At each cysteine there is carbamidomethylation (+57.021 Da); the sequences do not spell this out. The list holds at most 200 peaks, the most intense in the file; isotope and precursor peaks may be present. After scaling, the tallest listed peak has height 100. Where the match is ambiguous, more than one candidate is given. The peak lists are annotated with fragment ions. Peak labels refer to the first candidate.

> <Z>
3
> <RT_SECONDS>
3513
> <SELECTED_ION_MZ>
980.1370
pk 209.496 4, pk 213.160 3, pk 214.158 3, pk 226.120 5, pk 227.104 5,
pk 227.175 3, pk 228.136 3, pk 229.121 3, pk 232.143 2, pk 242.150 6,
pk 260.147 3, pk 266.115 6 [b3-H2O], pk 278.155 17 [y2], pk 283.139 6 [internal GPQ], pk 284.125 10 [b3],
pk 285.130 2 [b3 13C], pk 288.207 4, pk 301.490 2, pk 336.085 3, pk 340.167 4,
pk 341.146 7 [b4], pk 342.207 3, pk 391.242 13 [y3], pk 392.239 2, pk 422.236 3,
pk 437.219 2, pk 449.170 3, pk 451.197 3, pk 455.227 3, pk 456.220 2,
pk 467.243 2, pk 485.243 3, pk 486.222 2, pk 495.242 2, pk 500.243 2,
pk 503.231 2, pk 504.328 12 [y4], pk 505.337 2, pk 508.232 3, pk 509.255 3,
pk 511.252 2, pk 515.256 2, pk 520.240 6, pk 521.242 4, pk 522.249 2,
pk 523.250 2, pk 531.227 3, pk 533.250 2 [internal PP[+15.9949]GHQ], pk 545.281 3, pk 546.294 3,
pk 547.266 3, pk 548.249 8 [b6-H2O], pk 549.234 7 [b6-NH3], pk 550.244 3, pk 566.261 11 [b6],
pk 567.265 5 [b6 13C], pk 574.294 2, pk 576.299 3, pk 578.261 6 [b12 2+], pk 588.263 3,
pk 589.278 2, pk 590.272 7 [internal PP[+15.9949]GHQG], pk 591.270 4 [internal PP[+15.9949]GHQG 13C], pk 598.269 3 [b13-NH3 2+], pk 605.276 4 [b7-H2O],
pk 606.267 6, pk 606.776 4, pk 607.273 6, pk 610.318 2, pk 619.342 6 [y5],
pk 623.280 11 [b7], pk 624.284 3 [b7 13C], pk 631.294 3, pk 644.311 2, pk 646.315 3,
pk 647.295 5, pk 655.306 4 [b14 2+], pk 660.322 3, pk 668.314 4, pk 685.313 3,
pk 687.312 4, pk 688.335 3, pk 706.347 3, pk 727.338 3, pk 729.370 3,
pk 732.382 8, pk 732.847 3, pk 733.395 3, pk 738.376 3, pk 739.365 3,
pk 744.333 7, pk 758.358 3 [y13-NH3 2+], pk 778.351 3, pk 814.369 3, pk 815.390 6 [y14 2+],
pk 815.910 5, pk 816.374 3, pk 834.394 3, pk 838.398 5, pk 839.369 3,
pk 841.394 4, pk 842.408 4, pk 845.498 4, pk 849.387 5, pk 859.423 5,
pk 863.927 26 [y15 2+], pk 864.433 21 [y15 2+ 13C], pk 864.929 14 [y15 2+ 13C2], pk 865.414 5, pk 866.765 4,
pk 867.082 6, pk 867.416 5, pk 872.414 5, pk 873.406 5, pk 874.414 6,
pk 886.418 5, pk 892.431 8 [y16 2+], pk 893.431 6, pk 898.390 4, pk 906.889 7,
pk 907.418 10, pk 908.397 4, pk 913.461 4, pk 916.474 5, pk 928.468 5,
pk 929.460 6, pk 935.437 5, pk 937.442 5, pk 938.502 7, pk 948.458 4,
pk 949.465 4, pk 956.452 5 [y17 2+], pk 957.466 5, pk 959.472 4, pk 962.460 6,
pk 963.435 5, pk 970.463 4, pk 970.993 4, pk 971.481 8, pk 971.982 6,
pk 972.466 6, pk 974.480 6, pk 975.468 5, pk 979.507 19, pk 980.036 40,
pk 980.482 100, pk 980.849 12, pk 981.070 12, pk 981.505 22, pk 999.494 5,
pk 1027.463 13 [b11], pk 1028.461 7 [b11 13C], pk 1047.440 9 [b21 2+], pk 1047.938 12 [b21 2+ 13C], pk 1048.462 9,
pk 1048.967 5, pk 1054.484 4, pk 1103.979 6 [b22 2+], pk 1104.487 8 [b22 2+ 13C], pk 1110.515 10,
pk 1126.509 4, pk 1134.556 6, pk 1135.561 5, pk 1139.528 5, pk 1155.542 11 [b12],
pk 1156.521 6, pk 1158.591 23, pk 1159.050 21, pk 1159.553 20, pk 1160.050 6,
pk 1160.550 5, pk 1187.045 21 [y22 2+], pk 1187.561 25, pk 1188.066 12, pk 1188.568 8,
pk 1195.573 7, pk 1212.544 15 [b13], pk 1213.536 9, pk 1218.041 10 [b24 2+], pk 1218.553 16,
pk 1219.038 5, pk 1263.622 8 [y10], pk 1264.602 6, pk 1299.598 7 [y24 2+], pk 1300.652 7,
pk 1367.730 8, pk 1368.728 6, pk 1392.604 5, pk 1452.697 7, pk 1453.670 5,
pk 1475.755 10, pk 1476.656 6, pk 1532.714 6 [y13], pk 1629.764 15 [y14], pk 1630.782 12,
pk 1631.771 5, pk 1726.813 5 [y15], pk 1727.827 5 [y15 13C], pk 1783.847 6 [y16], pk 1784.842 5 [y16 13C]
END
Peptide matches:
#1 GPEGPQGPP[+15.9949]GHQGPPGPDECEILDIIMK (0.85)
#2 GPEGPQGP[+15.9949]PGHQGPPGPDECEILDIIMK (0.05)
The peaks do not settle the modification site.
Mods: oxidation on P9
Precursor mass error: +8.7 ppm
Matched intensity: 30%
Cleavages seen: 16 of 27

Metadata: Sample origin: Homo sapiens. Digest: trypsin. Instrument used: Q Exactive HF. Fragmentation used: HCD.